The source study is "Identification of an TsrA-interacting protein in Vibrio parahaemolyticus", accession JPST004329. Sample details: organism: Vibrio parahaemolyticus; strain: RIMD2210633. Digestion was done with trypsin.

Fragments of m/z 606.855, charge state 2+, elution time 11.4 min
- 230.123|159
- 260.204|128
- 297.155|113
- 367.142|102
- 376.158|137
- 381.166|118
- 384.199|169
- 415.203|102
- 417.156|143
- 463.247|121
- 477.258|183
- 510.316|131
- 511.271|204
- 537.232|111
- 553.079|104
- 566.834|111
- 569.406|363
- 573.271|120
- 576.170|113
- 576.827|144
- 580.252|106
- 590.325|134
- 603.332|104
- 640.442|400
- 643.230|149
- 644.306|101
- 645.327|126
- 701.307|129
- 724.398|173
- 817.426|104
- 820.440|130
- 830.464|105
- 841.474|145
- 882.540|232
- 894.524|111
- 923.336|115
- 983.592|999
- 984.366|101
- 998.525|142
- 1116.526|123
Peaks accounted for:
569.406 → y5
640.442 → y6 +A
882.540 → y8 +NQ
983.592 → y9 +T
573.271 → b5
644.306 → b6 +A
297.155 → internal QAP
Plausible peptides:
1. TQTNQAPLVIK (90%)
Matched intensity: 35%
Measured neutral mass: 1211.695 Da
Residues whose order the peaks leave open: T1-Q2, N4-Q5, P7-K11